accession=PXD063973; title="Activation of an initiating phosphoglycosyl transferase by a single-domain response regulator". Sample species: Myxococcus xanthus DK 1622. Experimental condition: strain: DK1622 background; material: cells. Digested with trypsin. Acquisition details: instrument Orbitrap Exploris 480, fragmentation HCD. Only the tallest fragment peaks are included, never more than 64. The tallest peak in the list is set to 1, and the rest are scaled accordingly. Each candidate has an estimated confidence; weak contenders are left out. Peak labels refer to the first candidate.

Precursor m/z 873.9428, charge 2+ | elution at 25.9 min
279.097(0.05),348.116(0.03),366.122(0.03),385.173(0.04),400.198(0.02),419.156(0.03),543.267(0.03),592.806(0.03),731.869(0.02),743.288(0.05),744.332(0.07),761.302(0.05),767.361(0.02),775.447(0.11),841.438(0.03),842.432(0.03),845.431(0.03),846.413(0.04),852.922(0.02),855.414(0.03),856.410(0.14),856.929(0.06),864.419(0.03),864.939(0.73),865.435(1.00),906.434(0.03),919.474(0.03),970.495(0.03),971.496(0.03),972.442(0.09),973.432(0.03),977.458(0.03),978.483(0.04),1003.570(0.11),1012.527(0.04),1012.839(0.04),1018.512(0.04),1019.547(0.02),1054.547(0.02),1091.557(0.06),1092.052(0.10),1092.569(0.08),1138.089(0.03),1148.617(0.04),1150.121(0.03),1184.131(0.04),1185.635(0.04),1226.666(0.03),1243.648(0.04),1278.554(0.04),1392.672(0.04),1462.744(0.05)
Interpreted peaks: 543.267 b9++; 592.806 b10++; 731.869 y13++; 744.332 b6; 775.447 y7; 864.939 p-H2O++; 865.435 p-NH3++; 972.442 b8; 1003.570 y9; 1462.744 y13
Candidates, best first:
  QREQSDLDLVMAVSR - fairly high
Modifications: none | Chemical formula: C71H123N23O26S | Error: -1.1 ppm | Matched intensity: 57% | Bond coverage: 5 of 14 | Order not fixed by the main ion series: Q1-R2, E3-D6, L7-D8, M11-R15